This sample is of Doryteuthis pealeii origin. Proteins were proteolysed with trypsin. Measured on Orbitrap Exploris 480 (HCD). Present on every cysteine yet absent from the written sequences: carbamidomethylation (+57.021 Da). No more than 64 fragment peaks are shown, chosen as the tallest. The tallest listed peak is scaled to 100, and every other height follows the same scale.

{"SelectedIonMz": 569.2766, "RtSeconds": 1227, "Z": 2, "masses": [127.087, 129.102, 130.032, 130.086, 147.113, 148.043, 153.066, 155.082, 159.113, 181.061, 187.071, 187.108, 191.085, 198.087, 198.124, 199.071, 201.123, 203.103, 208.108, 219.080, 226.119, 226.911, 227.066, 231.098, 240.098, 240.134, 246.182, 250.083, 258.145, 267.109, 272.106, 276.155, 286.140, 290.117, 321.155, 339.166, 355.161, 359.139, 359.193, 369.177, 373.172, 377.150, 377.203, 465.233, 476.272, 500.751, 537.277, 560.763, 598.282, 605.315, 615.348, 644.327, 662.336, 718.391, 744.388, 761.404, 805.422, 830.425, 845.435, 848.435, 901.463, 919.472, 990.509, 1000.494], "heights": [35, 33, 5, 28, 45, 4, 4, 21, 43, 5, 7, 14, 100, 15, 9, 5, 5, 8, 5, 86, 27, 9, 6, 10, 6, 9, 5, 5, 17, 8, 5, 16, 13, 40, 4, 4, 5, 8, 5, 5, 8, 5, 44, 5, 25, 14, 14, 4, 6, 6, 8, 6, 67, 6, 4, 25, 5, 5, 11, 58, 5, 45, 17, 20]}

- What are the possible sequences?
  1. M[Oxidation]AASVGEVTEK (confidence 0.99)

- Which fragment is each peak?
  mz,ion
129.102,y(1)-H2O
130.086,y(1)-NH3
147.113,y(1)
155.082,b(2)-CH4SO
159.113,int(SV-CO)
187.071,int(GE)
187.108,int(SV)
191.085,a(2)
201.123,int(VT)
203.103,int(TE-CO)
219.080,b(2)
226.119,b(3)-CH4SO
231.098,int(TE)
258.145,y(2)-H2O
272.106,b(3)-H2O
276.155,y(2)
286.140,int(VGE)
290.117,b(3)
359.139,b(4)-H2O
359.193,y(3)-H2O
373.172,int(SVGE)
377.150,b(4)
377.203,y(3)
476.272,y(4)
537.277,prec-CH4SO++
560.763,prec-NH3++
598.282,b(7)-CH4SO
605.315,y(5)
644.327,y(6)-H2O
662.336,y(6)
761.404,y(7)
830.425,y(8)-H2O
848.435,y(8)
901.463,y(9)-H2O
919.472,y(9)
990.509,y(10)

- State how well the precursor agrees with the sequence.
  The calculated m/z comes out at 569.2764, for an error of +0.3 ppm.

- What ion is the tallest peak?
  m/z 191.085 corresponds to a(2), i.e. the first 2 residues (MA), charge 1+, minus CO.

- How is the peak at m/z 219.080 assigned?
  The peak at m/z 219.080 is the ion b(2), which here means the first 2 residues (MA), charge 1+.